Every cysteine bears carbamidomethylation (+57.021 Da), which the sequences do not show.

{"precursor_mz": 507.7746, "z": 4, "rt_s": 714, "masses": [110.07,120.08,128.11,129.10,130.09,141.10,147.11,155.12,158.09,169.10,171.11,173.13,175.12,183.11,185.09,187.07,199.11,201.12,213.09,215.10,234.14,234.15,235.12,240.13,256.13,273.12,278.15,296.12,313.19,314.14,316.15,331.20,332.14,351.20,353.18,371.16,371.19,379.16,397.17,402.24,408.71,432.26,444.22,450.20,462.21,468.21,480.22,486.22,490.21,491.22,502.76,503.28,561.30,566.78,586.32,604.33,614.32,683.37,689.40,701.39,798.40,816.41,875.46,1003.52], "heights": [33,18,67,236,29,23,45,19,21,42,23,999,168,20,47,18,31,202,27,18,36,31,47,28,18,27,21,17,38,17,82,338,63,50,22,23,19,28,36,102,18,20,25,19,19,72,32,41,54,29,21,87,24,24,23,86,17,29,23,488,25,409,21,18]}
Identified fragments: y1 +R 175.12, y3 +KE 432.26, y4 +E 561.30, y5 +K 689.40, y7 +GE 875.46, y9 +GA 1003.52, y10++ +E 566.78, y1-NH3 158.09
Sequences that fit:
- IKPAATSQVEGAGEKEKER (0.90)
PTMs: none | Monoisotopic mass: 2027.0647 Da | Intensity explained: 7% | Backbone bonds with an ion: 7 of 18 | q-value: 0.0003 | Observed mass: 2027.069 Da | Residues the ladder does not order: I1-V9, G11-A12, G13-E14, K17-E18
Likely also present: TVDPTTAPSK (2+, m/z 508.77): y1 147.11, b2 201.12, y2 234.15, b3 316.15, y3 331.20, y4 402.24, y5 503.28, y6 604.33, y7 701.39, y8 816.41

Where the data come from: The sample was prepared from Mus musculus. Sample details: strain: C57BL/6J; material: isolated lung alveolar type 2 cells; genotype: Sftpc I73T knock-in (I73T/CreERT). The protease used was trypsin. Mass spectrometer: Q Exactive HF. Fragmentation method: HCD.